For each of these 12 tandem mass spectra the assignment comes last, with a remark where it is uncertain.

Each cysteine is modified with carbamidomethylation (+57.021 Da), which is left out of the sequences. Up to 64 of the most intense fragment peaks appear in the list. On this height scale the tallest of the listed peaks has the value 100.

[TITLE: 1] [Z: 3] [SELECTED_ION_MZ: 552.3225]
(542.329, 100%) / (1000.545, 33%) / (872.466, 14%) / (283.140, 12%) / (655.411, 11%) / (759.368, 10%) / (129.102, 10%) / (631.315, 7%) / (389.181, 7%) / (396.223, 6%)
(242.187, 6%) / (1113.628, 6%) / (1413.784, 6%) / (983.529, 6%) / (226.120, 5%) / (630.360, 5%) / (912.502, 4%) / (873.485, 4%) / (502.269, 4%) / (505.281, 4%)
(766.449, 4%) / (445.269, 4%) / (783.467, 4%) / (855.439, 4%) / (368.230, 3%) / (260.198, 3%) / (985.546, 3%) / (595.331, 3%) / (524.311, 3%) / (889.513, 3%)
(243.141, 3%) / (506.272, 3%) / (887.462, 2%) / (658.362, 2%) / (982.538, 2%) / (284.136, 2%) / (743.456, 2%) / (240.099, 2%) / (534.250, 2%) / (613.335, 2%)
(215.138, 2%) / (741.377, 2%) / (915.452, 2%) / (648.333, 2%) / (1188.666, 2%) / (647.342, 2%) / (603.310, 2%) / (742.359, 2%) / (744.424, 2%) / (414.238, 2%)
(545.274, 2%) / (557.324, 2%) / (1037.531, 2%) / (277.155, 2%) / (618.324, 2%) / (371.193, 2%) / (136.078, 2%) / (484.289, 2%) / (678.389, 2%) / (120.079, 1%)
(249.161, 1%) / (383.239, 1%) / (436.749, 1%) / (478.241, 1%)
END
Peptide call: LKPQYLEQLPGQLK
Conf.: 0.99
Peak annotations:
y1-H2O	129.102
imm. Y	136.078
internal PQ	226.120
b2	242.187
internal YL-CO	249.161
y2	260.198
internal YL	277.155
internal PGQ	283.140
internal LEQ	371.193
internal PQY	389.181
internal QLPG	396.223
b7++	436.749
y4	445.269
internal PQYL	502.269
y5	542.329
b9++	557.324
b5-NH3	613.335
b5	630.360
y6	655.411
b6	743.456
internal PQYLEQ	759.368
y7-NH3	766.449
y7	783.467
y8	912.502
b8-H2O	982.538
b8-NH3	983.529
b8	1000.545
b9	1113.628
y10	1188.666
y12	1413.784

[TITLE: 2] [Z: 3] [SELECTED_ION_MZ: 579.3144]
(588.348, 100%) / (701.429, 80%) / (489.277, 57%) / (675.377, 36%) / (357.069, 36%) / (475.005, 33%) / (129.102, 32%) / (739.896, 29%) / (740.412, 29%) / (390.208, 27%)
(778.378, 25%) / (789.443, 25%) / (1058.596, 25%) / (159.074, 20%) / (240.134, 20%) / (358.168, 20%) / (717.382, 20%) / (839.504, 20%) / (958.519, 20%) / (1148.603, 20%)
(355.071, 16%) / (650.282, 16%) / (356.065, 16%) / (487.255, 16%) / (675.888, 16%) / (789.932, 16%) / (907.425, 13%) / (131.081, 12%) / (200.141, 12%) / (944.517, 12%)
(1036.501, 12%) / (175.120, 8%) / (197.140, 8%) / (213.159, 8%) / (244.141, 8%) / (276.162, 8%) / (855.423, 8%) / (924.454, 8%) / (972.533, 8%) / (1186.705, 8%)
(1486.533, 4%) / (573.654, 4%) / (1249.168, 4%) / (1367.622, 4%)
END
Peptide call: GTVEYKNDKLVVNTR
Conf.: 0.99
Peak annotations:
a2	131.081
b2	159.074
y1	175.120
internal LV	213.159
b3-H2O	240.134
y2	276.162
y3	390.208
y4	489.277
y5	588.348
y11++	675.377
y6	701.429
y12++	739.896
y13++	789.443
b8	907.425
y9	1058.596
b10	1148.603
y10	1186.705

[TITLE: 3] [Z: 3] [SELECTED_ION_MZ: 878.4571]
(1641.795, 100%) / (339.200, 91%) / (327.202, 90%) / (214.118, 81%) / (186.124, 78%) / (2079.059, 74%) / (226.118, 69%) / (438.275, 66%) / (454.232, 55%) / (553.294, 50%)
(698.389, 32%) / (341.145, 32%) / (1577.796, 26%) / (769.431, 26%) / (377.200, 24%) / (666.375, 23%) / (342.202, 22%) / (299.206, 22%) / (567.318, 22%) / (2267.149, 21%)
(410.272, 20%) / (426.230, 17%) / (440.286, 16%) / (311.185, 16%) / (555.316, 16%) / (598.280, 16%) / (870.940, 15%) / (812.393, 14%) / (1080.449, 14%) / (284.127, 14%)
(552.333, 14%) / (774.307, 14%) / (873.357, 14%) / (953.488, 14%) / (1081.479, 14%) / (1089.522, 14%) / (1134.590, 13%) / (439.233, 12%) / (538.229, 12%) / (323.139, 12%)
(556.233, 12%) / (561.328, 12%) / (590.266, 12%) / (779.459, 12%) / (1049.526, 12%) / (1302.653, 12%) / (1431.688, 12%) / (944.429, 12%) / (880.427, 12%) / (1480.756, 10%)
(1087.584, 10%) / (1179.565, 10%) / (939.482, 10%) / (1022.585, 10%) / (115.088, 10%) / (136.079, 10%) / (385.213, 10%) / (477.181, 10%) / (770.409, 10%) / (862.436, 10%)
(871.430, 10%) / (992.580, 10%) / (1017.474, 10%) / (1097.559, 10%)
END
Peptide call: NVLLDPQLVPGGGASEM[Oxidation]AVAHALTEK
Conf.: 0.90
Peak annotations:
a2	186.124
b2	214.118
internal PQ	226.118
a3	299.206
b3	327.202
internal DPQ	341.145
internal LLD	342.202
y3	377.200
y7++	385.213
y8-NH3++	426.230
internal PQLV	438.275
b4	440.286
internal LDPQ	454.232
b5	555.316
y5	561.328
y6	698.389
y7	769.431
y17-H2O++	812.393
y18-NH3++	862.436
y18++	870.940
b9	992.580
y22++	1097.559
y12	1302.653
y17-CH4SO	1577.796
y17	1641.795
y21	2079.059

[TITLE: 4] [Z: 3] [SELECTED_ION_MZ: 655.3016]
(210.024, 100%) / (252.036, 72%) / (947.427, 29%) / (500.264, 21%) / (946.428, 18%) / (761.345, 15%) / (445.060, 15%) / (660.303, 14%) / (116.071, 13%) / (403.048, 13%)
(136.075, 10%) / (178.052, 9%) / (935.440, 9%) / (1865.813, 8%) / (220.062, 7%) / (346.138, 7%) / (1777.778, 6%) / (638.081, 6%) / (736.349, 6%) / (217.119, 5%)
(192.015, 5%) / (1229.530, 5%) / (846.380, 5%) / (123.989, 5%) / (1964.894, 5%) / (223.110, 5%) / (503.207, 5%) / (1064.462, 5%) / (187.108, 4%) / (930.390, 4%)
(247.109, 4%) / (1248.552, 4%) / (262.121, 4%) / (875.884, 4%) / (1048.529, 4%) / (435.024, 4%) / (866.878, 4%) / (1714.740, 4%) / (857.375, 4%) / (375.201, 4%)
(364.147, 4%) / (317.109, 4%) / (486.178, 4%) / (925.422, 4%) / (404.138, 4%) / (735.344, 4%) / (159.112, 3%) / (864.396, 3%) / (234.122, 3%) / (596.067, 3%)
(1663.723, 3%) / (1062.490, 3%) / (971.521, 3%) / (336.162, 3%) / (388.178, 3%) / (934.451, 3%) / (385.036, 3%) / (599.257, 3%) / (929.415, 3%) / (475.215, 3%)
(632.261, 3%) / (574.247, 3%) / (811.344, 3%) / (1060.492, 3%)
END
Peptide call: VSSDNVADLHDKYSESTP
Conf.: 0.60
Peak annotations:
y1	116.071
imm. Y	136.075
a2	159.112
b2	187.108
y2	217.119
a5	475.215
b5-NH3	486.178
b5	503.207
y16	1777.778

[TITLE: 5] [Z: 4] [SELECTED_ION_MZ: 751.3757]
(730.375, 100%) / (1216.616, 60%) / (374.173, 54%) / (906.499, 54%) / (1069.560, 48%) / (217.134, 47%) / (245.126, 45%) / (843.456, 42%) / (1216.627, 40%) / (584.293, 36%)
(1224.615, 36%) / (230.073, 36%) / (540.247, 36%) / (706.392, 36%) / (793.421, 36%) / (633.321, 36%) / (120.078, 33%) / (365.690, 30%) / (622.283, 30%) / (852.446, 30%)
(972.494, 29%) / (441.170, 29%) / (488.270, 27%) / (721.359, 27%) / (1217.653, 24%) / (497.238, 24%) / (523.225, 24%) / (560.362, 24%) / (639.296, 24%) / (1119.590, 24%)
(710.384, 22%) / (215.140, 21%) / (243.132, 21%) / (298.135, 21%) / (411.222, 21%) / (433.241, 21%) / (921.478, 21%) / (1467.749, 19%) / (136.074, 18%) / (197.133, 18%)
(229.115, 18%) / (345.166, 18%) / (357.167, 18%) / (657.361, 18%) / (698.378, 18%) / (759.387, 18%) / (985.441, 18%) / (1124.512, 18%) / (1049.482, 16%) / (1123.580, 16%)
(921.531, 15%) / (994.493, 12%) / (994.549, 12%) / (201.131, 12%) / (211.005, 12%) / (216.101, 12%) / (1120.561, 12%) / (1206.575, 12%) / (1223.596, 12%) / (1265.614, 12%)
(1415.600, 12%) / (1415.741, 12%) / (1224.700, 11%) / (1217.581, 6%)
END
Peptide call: DNNPVVVLENELMYGVPFELPAEAQSK
Conf.: 0.90
Peak annotations:
imm. F	120.078
imm. Y	136.074
b2	230.073
y7++	365.690
internal ELM	374.173
internal ELPA	411.222
y4	433.241
b4	441.170
internal PAEAQ	497.238
b5-NH3	523.225
b5	540.247
b6-NH3	622.283
y6	633.321
b7-NH3	721.359
y7	730.375
y14-H2O++	759.387
y8	843.456
y9	972.494
y10	1119.590
b11-NH3	1206.575
y11	1216.616
b11	1223.596

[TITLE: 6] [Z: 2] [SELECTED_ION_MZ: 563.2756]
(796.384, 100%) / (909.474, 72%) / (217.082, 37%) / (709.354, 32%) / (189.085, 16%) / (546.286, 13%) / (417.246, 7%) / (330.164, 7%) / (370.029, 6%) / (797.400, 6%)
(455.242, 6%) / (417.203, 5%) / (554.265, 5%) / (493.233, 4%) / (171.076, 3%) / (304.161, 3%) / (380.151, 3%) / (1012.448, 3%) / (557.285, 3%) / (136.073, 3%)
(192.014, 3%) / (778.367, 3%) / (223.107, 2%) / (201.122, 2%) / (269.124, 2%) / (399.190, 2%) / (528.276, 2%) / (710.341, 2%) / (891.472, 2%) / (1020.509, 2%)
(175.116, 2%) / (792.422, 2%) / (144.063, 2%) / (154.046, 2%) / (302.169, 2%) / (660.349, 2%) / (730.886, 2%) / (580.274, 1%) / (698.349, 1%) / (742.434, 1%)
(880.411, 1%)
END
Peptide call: SELSYELER
Conf.: 0.99
Peak annotations:
imm. Y	136.073
y1	175.116
a2	189.085
internal LS	201.122
b2	217.082
a3	302.169
y2	304.161
b3	330.164
b4-H2O	399.190
b4	417.203
y3	417.246
y7++	455.242
internal ELSY	493.233
y4-H2O	528.276
y4	546.286
prec-H2O++	554.265
y5	709.354
y6-H2O	778.367
y6	796.384
y7-H2O	891.472
y7	909.474
y8-H2O	1020.509

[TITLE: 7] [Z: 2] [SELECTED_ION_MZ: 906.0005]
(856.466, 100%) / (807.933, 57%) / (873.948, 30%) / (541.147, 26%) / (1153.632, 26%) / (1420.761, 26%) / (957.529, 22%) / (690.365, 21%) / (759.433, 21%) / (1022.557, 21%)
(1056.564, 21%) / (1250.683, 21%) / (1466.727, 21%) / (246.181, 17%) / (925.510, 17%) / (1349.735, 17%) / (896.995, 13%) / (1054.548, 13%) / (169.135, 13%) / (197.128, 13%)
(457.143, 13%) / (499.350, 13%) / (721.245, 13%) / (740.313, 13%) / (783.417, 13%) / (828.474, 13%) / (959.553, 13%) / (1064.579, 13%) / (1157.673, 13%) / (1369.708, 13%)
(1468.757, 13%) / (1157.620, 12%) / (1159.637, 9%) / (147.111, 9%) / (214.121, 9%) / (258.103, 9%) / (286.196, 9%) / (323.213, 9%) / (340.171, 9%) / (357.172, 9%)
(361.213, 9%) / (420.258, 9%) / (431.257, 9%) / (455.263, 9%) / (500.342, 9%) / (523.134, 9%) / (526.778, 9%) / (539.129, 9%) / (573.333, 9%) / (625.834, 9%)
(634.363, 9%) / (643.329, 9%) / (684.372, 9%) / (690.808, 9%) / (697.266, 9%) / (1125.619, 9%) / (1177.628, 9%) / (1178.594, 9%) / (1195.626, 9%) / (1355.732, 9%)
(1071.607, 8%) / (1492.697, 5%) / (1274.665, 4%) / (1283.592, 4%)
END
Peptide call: VPPPKDLQFVEVTDVK
Conf.: 0.99
Peak annotations:
y1	147.111
a2	169.135
b2	197.128
y2	246.181
y3	361.213
internal PPPK	420.258
b11++	625.834
b6	634.363
y6	690.365
b14++	783.417
y14++	807.933
y15++	856.466
prec-H2O++	896.995
b9	1022.557
y9	1064.579
y10-H2O	1159.637
y10	1177.628
b11	1250.683
y11-H2O	1274.665
b12	1349.735
y12	1420.761

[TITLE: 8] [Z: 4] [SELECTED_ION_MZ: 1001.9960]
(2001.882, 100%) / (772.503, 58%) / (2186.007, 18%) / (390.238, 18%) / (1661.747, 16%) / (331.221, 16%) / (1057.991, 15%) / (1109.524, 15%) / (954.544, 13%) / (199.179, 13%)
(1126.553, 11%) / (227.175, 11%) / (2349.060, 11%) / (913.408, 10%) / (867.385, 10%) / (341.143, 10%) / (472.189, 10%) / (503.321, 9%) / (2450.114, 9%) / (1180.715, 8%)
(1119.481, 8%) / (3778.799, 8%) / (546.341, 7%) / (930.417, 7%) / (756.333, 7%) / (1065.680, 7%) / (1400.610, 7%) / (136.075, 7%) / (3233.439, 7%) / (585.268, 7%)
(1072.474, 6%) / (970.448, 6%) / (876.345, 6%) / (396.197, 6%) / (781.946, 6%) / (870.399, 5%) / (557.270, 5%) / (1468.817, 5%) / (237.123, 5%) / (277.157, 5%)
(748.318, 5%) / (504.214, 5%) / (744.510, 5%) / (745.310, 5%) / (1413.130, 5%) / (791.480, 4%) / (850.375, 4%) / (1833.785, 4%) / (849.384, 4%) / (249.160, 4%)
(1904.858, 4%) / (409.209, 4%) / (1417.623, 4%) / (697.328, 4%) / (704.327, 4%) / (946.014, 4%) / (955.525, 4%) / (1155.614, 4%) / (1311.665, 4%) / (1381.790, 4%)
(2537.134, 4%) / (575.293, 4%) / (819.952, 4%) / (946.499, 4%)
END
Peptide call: LIYLLRPPVDSNSSTYAIPAGDMICMPVPEEEDRR
Conf.: 0.99
Peak annotations:
imm. Y	136.075
a2	199.179
b2	227.175
y2	331.221
internal PAGD	341.143
b3	390.238
internal PPVD	409.209
internal PAGDM	472.189
b4	503.321
internal YLLR	546.341
y4-H2O	557.270
y4	575.293
internal PAGDMI	585.268
y5	704.327
a6	744.510
b6	772.503
b15-H2O++	819.952
y24+++	913.408
y7	930.417
b17++	946.014
y18++	1057.991
b9	1065.680
y9-NH3	1109.524
y9	1126.553
b10	1180.715
b12	1381.790
y11-NH3	1400.610
y25++	1413.130
y11	1417.623
b13	1468.817
y13	1661.747
y15	1833.785
y16	1904.858
y17	2001.882
y19	2186.007
y20	2349.060
y21	2450.114
y22	2537.134
y29	3233.439
y33	3778.799

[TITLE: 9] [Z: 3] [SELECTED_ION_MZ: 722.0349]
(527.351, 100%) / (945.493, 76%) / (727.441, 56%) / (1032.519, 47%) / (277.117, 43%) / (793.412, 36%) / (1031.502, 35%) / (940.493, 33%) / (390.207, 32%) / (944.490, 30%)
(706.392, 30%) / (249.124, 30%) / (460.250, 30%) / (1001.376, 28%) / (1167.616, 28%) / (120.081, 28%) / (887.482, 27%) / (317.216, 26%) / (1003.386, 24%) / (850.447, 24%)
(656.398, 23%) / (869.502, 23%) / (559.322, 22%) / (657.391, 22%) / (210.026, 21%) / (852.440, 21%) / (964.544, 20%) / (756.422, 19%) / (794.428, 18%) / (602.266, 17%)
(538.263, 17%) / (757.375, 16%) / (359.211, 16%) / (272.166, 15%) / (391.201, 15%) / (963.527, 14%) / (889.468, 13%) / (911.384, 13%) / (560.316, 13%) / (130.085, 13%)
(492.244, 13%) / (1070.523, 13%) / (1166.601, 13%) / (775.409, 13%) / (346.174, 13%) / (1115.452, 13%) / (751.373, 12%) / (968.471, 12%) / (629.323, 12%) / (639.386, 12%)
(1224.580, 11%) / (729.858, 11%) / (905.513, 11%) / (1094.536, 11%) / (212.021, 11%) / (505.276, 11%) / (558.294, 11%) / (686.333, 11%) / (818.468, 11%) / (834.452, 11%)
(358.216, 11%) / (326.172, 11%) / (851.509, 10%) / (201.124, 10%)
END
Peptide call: KYYM[Oxidation]PPDLSLFSFVTSPR
Conf.: 0.90
Peak annotations:
imm. F	120.081
y3	359.211
y4	460.250
y5	559.322
b4	602.266
b11++	686.333
y6	706.392
b12++	729.858
y7-H2O	775.409
y7	793.412
b7	911.384
y8	940.493
b10	1224.580

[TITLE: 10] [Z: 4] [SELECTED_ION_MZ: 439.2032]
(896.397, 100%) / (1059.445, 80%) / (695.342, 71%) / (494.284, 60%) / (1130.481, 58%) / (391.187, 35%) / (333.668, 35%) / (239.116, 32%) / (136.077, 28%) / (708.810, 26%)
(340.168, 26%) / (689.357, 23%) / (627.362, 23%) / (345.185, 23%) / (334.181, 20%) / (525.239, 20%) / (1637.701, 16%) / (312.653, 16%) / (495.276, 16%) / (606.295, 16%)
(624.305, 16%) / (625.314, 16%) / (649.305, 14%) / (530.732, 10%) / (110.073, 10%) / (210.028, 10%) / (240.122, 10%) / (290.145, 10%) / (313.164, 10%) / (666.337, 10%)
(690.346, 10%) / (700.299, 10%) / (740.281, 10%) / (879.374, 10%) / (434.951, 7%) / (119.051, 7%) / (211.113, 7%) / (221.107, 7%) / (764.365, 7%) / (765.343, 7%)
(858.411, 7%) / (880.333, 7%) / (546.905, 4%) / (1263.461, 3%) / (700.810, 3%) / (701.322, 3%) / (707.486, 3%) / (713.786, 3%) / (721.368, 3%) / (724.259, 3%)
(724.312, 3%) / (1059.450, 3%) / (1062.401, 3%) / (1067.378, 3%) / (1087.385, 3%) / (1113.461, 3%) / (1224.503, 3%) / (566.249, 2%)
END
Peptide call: VTHTGQAYDDGDYRR
Conf.: 0.99
Peak annotations:
imm. H	110.073
imm. Y	136.077
b4-H2O++	211.113
internal TH	239.116
b6++	312.653
y5++	333.668
y6++	391.187
prec-NH3++++	434.951
y3	494.284
b6-H2O	606.295
b6	624.305
y5-NH3	649.305
y5	666.337
b7	695.342
y12-NH3++	700.299
y12++	708.810
b8	858.411
y7-NH3	879.374
y7	896.397
y8	1059.450
y9-NH3	1113.461
y9	1130.481
y14-NH3	1637.701

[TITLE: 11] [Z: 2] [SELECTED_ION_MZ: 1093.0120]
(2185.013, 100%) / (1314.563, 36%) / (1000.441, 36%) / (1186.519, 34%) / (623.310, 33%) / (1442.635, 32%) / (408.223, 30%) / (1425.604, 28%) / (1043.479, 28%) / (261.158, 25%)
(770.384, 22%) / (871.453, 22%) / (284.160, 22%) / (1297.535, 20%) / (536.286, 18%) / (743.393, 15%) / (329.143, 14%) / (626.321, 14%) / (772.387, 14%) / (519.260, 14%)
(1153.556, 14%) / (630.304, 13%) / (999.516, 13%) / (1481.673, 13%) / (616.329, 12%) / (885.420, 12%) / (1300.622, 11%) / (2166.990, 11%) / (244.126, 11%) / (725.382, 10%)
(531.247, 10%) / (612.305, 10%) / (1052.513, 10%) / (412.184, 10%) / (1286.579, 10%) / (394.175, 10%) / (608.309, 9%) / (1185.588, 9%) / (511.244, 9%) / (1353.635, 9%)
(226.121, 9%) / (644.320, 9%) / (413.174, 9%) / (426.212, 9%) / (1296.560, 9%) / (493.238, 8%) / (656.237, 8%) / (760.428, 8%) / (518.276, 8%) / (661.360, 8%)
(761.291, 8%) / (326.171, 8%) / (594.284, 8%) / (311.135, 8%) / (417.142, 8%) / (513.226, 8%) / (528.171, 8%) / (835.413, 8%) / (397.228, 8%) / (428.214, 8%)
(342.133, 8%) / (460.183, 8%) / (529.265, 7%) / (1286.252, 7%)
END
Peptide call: VPSGSTTLQQWDDFSQFNK
Conf.: 0.99
Peak annotations:
y2-NH3	244.126
y2	261.158
b3	284.160
y3	408.223
internal WDD	417.142
b5	428.214
b6-H2O	511.244
y4-H2O	518.276
y4-NH3	519.260
b6	529.265
y4	536.286
b7-H2O	612.305
y5	623.310
b7	630.304
b8-H2O	725.382
b8	743.393
y6	770.384
b9	871.453
y7	885.420
b10	999.516
y8	1000.441
y18++	1043.479
b11	1185.588
y9	1186.519
y10-H2O	1296.560
y10-NH3	1297.535
b12	1300.622
y10	1314.563
y11-NH3	1425.604
y11	1442.635
prec	2185.013

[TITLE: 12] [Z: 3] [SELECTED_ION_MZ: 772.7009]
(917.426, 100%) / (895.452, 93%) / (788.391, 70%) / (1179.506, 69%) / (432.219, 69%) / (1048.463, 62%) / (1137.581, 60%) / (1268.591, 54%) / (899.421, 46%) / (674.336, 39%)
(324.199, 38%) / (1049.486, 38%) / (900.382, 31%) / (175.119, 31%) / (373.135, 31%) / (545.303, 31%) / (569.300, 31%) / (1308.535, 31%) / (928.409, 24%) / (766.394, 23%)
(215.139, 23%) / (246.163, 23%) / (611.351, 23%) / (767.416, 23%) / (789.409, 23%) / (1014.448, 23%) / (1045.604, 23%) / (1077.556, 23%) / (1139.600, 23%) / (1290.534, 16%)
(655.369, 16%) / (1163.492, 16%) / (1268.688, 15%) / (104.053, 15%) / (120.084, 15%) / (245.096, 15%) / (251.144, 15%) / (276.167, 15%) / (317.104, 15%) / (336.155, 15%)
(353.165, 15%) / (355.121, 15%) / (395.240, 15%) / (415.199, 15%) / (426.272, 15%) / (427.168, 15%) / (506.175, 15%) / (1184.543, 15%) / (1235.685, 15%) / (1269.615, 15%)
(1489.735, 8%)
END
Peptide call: [Gln->pyro-Glu]-QLVAKDQEIEMMENELDAAR
Conf.: 0.99
Peak annotations:
imm. M	104.053
y1	175.119
internal DQE-H2O	355.121
internal DQE	373.135
y4-NH3	415.199
y4	432.219
internal MMEN	506.175
y5	545.303
b10++	569.300
y6	674.336
b7	766.394
y7	788.391
b8	895.452
y8-H2O	899.421
y8	917.426
y9	1048.463
b10	1137.581
y10	1179.506
y11-H2O	1290.534
y11	1308.535

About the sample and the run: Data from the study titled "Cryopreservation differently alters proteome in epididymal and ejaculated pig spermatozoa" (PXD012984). The sample material stems from Sus scrofa domesticus. The digest was prepared with trypsin. The peptides were measured on TripleTOF 5600.